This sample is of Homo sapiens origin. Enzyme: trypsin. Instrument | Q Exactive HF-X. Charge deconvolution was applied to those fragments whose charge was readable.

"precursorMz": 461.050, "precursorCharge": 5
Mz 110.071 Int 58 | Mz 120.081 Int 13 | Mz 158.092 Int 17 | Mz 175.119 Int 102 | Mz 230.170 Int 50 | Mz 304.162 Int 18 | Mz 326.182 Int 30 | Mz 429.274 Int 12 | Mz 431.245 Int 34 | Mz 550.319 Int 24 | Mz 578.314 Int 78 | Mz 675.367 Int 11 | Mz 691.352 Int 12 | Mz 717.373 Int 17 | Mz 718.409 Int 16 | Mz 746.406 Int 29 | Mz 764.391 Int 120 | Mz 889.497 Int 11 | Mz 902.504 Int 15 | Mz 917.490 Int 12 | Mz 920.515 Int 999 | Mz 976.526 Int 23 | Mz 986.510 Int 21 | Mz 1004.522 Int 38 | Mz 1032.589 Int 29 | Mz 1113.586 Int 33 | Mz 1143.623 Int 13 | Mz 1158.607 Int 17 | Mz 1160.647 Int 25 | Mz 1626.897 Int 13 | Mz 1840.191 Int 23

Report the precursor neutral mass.
Computed: 2300.214 Da. Method: (m/z − 1.00728) × 5.

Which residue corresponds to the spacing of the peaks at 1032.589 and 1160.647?
Taking the difference yields 128.058, in agreement with glutamine (Q), residue mass 128.059.

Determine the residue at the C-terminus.
R (arginine).

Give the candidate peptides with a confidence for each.
(tmt)-SRDEVTSHQK(tmt)LEEER (prob. 0.99)

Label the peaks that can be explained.
175.119: y1 | 304.162: y2 | 1032.589: y6 | 1160.647: y7 | 717.373: b4 | 917.490: b6 | 1004.522: b7 | 1626.897: b10 | 158.092: y1-NH3 | 1143.623: y7-NH3 | 986.510: b7-H2O | 889.497: a6 | 976.526: a7 | 110.071: Imm-H | 230.170: whole tag

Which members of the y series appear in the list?
y1, y2, y6 and y7.

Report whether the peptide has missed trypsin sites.
2 skipped, after R2 and K10.